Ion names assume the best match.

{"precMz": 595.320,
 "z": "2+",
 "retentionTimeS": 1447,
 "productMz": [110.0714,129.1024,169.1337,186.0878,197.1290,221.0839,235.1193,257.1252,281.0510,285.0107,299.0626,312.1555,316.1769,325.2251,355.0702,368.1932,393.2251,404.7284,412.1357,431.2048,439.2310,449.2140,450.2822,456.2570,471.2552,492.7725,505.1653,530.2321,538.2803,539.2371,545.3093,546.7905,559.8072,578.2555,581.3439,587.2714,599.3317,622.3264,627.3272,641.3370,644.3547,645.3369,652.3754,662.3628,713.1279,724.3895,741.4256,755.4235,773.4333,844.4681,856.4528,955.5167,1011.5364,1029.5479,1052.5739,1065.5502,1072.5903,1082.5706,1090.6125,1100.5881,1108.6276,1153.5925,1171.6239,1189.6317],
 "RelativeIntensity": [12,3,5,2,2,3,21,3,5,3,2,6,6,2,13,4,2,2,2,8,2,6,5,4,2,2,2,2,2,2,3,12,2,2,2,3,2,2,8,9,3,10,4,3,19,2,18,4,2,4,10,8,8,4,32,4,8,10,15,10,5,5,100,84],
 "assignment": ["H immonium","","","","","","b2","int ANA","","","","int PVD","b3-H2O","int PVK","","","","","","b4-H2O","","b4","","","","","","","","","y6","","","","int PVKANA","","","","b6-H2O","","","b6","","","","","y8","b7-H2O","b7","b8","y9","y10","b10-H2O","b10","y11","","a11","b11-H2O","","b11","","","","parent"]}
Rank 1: HPVDPVKANAAA
ID confidence: almost certain
Modifications: none | Molecular formula: C52H84N16O16 | Calculated monoisotopic mass: 1188.6251 Da | Matched intensity: 53% | Bond coverage: 9 of 11 | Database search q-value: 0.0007 | Organism: Homo sapiens | Stretches of unproven order: P5-V6, N9-A10

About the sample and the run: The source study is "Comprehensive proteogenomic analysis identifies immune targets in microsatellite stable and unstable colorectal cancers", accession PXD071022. Sample from Homo sapiens. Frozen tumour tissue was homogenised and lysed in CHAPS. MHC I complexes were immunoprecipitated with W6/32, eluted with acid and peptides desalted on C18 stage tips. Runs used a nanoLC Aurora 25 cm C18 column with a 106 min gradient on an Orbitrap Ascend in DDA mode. Recorded for this sample: material: primary tumor tissue (colon); clinical group: colorectal adenocarcinoma; extract: HLA class I peptides (W6/32 immunoprecipitation). The peptides were not produced by a protease digestion step. These spectra were measured on Orbitrap Ascend.